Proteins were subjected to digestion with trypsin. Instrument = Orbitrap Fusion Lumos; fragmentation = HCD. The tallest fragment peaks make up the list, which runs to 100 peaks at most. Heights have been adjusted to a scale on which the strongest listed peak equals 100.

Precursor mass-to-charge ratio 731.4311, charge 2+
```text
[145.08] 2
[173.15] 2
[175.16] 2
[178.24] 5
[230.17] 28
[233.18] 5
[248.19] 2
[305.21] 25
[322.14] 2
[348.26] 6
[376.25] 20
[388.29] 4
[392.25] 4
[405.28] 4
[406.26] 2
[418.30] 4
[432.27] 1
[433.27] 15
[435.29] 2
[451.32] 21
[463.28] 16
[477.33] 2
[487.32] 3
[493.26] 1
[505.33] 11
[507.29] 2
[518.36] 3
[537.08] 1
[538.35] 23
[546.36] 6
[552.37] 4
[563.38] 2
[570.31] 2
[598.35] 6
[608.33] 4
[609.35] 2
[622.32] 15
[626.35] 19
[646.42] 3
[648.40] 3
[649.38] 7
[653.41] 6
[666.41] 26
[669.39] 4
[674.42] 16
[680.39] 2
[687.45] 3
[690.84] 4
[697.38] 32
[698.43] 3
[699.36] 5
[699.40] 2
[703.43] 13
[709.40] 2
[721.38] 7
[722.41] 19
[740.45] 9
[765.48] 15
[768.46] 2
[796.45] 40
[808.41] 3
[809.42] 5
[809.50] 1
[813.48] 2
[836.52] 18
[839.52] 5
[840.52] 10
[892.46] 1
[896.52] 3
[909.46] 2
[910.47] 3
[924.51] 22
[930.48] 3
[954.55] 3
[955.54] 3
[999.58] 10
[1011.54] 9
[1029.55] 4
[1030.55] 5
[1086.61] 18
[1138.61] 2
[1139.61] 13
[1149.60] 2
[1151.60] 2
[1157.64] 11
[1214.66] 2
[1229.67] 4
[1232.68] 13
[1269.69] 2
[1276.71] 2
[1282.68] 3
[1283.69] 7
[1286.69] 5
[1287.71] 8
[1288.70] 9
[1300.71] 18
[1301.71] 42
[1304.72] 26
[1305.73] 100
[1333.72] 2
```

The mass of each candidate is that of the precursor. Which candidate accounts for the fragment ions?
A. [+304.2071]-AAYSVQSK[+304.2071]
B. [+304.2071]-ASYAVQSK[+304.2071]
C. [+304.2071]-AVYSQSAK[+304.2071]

Choice B, [+304.2071]-ASYAVQSK[+304.2071]. b and y ions with a match: 10 for A, 14 for B and 4 for C.

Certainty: very strong, 99%
Peak assignments: 305.21: whole tag, 322.14: int SYA, 348.26: a1, 376.25: b1, 435.29: a2, 451.32: y1, 463.28: b2, 538.35: y2, 598.35: a3, 608.33: b3-H2O, 626.35: b3, 648.40: y3-H2O, 649.38: y3-NH3, 666.41: y3, 669.39: a4, 697.38: b4, 765.48: y4, 768.46: a5, 796.45: b5, 836.52: y5, 896.52: a6, 924.51: b6, 999.58: y6, 1011.54: b7, 1086.61: y7